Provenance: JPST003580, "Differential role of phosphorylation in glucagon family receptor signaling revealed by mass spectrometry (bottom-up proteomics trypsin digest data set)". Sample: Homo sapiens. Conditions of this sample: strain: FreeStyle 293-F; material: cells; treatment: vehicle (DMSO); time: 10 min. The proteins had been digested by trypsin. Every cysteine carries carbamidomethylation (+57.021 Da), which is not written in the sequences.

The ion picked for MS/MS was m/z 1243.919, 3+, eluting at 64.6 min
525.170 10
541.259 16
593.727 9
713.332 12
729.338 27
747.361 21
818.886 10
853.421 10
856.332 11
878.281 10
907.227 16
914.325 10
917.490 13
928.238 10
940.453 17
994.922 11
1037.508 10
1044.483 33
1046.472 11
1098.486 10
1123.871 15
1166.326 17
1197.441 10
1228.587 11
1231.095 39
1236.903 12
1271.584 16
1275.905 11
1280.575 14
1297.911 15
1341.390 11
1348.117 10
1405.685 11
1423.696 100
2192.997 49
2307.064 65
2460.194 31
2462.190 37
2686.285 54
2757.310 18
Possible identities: {"EASTAVSTPEAPEPPSQEQWAIPVDATSPVGDFYR": "weak, 60%", "something unlisted": "weak, 40%"}
Assignments: 541.259 [b6-H2O], 729.338 [b8-H2O], 747.361 [b8], 853.421 [y7], 940.453 [y8], 1044.483 [b11], 1405.685 [y13-H2O], 1423.696 [y13], 2307.064 [b22], 2460.194 [y22], 2686.285 [y24], 2757.310 [y25]